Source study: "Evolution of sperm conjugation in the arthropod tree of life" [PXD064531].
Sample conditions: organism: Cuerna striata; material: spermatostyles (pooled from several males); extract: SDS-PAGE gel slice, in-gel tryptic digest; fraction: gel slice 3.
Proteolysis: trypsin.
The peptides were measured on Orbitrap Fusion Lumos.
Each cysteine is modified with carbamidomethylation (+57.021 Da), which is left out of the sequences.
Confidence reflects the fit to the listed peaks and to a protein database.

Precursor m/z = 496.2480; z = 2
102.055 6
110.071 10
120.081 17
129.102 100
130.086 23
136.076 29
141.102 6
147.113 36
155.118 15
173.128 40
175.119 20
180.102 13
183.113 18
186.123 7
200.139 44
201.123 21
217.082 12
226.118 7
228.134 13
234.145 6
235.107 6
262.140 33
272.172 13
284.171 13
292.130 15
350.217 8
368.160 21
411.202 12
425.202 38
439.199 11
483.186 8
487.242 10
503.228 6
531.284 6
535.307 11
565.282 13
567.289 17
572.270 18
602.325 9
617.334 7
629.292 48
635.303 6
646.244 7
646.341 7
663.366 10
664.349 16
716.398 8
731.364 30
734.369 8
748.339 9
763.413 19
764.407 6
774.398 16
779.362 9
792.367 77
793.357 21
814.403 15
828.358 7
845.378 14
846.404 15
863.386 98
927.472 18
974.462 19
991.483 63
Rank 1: KAYGFYDK 99%
Modifications: none
Monoisotopic mass: 990.4811 Da
Error: +0.4 ppm
Intensity explained: 53%
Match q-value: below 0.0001
Source protein: Uncharacterized protein (g.22117, A0A1B6EJT4)
Location: 91-98
Measured neutral mass: 990.481 Da
Residues the ladder does not order: none
Fragment annotation:
102.055 6 unassigned
110.071 10 unassigned
120.081 17 F immonium
129.102 100 y1-H2O
130.086 23 y1-NH3
136.076 29 Y immonium
141.102 6 unassigned
147.113 36 y1
155.118 15 unassigned
173.128 40 unassigned
175.119 20 unassigned
180.102 13 unassigned
183.113 18 b2-NH3
186.123 7 unassigned
200.139 44 b2
201.123 21 unassigned
217.082 12 unassigned
226.118 7 unassigned
228.134 13 unassigned
234.145 6 unassigned
235.107 6 AY internal
262.140 33 y2
272.172 13 unassigned
284.171 13 unassigned
292.130 15 AYG internal
350.217 8 unassigned
368.160 21 YGF internal
411.202 12 unassigned
425.202 38 y3
439.199 11 AYGF internal
483.186 8 GFYD internal
487.242 10 precursor-H2O²⁺
503.228 6 unassigned
531.284 6 unassigned
535.307 11 unassigned
565.282 13 unassigned
567.289 17 b5
572.270 18 y4
602.325 9 unassigned
617.334 7 unassigned
629.292 48 y5
635.303 6 unassigned
646.244 7 unassigned
646.341 7 unassigned
663.366 10 unassigned
664.349 16 unassigned
716.398 8 unassigned
731.364 30 unassigned
734.369 8 unassigned
748.339 9 unassigned
763.413 19 unassigned
764.407 6 unassigned
774.398 16 unassigned
779.362 9 unassigned
792.367 77 unassigned
793.357 21 unassigned
814.403 15 unassigned
828.358 7 b7-NH3
845.378 14 b7
846.404 15 unassigned
863.386 98 y7
927.472 18 unassigned
974.462 19 unassigned
991.483 63 precursor